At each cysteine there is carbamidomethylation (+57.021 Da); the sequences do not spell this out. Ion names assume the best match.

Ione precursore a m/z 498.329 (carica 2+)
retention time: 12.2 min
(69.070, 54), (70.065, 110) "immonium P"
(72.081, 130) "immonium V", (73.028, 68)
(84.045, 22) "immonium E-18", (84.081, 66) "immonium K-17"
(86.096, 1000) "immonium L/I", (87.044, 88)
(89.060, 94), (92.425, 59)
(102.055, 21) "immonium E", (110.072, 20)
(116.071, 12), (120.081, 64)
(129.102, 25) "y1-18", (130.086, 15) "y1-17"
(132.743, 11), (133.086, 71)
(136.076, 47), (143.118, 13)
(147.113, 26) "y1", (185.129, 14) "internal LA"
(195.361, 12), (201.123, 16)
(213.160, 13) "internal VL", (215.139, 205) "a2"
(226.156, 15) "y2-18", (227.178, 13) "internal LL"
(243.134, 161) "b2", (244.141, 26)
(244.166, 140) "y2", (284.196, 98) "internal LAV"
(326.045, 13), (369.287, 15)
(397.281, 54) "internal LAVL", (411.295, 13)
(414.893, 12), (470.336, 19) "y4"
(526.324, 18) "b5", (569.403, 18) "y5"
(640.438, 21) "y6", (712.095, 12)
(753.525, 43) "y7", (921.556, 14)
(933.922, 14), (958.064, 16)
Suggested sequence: IELAVLLPK, 99%
Monoisotopic mass: 994.6427 Da
Bond coverage: 6 of 8
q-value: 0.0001
Order taken from the database: I1-E2

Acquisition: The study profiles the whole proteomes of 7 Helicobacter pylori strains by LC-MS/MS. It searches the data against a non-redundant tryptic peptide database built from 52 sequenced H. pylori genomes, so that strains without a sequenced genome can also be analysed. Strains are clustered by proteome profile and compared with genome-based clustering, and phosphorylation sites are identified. Digestion enzyme: trypsin.